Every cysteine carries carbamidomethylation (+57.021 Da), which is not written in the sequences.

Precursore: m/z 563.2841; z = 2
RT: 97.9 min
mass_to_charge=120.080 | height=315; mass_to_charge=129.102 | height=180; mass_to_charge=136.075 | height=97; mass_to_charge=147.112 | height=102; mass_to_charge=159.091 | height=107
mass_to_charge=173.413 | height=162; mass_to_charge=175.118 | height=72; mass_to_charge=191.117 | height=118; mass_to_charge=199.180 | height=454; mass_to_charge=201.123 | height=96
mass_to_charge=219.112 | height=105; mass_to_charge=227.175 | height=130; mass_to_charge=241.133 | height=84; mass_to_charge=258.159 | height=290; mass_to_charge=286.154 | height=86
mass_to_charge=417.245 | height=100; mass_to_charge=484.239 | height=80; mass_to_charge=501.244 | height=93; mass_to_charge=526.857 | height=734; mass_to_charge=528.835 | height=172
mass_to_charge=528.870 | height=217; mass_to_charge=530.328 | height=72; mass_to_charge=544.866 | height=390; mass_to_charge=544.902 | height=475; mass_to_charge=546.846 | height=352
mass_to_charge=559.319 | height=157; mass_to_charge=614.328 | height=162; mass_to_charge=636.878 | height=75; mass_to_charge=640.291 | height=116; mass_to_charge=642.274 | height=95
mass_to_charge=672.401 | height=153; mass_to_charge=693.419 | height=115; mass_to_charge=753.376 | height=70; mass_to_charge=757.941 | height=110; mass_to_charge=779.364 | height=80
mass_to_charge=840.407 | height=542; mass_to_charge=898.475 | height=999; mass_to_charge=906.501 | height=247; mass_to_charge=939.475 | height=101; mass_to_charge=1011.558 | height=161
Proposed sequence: WVSIFSSDGK (confident)
Modifications: none
Calculated mass: 1124.5502 Da
Share of listed intensity explained: 23%
Source protein: Tripartite motif-containing protein 2 (TRIM2, Q9C040)
Protein's organism: Homo sapiens
Measured neutral mass: 1124.554 Da
Fragment assignments: Imm-F at 120.080; y(1)-H2O at 129.102; y(1) at 147.112; Imm-W at 159.091; a(2) at 258.159; b(2) at 286.154; y(6) at 640.291; y(7) at 753.376; y(8) at 840.407; y(9) at 939.475

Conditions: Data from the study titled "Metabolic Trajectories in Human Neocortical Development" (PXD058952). Derived from Homo sapiens. Proteolysis: trypsin. Tandem mass spectra were obtained on Orbitrap Fusion by means of HCD fragmentation.